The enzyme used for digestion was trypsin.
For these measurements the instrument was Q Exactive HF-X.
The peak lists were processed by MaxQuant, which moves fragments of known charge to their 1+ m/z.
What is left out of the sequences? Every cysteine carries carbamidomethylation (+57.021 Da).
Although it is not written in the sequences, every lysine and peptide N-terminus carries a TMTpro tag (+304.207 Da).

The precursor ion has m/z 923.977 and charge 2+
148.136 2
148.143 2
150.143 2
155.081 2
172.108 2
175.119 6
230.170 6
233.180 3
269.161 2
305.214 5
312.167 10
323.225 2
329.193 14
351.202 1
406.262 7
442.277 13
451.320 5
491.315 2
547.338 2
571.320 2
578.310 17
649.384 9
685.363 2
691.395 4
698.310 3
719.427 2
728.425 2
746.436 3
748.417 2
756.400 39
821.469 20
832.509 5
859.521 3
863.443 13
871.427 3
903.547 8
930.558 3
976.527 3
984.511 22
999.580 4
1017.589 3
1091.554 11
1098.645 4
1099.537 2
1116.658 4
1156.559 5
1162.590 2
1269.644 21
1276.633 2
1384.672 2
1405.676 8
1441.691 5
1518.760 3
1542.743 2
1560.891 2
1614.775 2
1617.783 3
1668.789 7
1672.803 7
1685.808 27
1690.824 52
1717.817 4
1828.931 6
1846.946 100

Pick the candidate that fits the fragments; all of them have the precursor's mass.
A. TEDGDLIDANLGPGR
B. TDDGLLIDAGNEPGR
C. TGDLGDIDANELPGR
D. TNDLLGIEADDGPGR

TGDLGDIDANELPGR, labeled C.

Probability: 0.99
Peak annotations:
- 1846.946: precursor
- 756.400: y7
- 984.511: y9
- 1269.644: y12
- 578.310: b3
- 329.193: y3
- 442.277: y4
- 863.443: b6
- 1091.554: b8
- 312.167: y3-NH3
- 1405.676: b11
- 406.262: b1
- 175.119: y1
- 1441.691: y14
- 1156.559: y11
- 305.214: cleaved tag
- 691.395: b4
- 871.427: y8
- 1518.760: b12
- 976.527: b7
- 685.363: y6
- 1099.537: y10
- 1162.590: b9
- 571.320: y5
- 1276.633: b10
- 748.417: b5
- 155.081: int PG
- 1384.672: y13